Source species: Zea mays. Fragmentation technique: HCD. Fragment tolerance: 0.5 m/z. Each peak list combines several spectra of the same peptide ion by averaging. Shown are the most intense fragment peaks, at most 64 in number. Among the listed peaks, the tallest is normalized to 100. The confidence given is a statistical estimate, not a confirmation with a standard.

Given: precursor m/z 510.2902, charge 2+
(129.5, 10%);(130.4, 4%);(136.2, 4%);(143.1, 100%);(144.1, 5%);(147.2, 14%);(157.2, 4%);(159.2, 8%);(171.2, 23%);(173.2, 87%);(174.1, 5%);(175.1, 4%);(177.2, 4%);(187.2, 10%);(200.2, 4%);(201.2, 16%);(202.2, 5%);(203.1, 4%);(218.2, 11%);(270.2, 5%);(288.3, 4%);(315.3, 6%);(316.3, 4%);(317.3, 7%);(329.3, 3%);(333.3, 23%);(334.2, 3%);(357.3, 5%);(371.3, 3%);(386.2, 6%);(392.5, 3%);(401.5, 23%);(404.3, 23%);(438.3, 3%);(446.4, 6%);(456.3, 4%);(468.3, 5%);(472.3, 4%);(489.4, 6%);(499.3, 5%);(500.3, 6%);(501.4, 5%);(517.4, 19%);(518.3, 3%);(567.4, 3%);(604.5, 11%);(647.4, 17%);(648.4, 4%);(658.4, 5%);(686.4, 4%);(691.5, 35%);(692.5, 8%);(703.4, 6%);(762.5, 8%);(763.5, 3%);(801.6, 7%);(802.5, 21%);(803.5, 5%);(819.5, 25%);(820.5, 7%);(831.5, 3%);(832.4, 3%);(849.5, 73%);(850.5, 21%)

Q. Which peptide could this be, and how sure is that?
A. SLQSSLSVAK (confidence 0.99)

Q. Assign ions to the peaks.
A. 147.2 y1; 173.2 a2; 200.2 y2-18; 201.2 b2; 218.2 y2; 317.3 y3; 329.3 b3; 401.5 y8-18(2+); 404.3 y4; 499.3 y5-18; 517.4 y5; 518.3 y5 isotope; 604.5 y6; 686.4 b7-17; 691.5 y7; 692.5 y7 isotope; 703.4 b7; 801.6 y8-18; 802.5 b8; 803.5 b8 isotope; 819.5 y8; 820.5 y8 isotope

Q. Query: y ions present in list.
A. y1, y2, y3, y4, y5, y6, y7 and y8.